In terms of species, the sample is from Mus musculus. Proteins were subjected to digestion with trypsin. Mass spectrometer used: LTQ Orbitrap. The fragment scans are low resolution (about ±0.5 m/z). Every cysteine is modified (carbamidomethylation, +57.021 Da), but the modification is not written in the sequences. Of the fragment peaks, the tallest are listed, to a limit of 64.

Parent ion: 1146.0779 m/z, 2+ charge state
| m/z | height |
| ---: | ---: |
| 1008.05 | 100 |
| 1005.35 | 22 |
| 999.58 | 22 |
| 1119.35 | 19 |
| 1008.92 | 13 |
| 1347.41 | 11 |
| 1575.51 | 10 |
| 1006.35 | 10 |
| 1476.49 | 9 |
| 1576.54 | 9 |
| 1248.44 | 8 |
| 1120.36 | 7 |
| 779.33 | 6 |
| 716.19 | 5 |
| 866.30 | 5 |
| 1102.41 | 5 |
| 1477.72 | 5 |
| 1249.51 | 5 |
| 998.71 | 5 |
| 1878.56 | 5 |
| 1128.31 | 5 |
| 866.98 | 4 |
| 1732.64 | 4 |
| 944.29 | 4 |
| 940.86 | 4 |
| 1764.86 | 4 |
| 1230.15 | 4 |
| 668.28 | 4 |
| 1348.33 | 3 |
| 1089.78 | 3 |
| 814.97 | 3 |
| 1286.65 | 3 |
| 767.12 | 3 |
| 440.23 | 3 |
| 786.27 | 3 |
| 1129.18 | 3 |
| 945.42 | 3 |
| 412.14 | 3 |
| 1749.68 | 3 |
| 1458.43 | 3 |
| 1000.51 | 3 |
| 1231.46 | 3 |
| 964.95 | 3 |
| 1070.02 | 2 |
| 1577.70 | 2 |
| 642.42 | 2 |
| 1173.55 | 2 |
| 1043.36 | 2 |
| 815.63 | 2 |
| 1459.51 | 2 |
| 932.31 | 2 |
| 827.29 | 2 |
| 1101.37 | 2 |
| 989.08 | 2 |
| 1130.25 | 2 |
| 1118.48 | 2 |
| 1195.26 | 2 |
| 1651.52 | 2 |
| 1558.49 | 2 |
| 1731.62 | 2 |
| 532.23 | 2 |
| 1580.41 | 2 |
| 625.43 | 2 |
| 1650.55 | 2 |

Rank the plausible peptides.
LYPWGVVEVENPEHNDFLK(+6)
Probability: 0.99
Next best: none in contention

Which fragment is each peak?
a4 532.23, b6 716.19, y6 779.33, y15++ 866.30, b8 944.29, b8 isotope 945.42, y8 1005.35, y8 isotope 1006.35, y17++ 1008.05, b9 1043.36, y9-H2O 1101.37, y9-NH3 1102.41, y9 1119.35, y9 isotope 1120.36, y10-NH3 1231.46, y10 1248.44, y10 isotope 1249.51, y11 1347.41, y11 isotope 1348.33, y12-H2O 1458.43, y12 1476.49, y13-NH3 1558.49, y13 1575.51, y13 isotope 1576.54, y15 1731.62, b16 1878.56

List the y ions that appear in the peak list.
y6, y8, y9, y10, y11, y12, y13, y15 and y17.

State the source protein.
Septin-2 (Septin2, P42208), residues 257 to 275.

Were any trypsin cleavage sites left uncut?
Missed cleavages: none.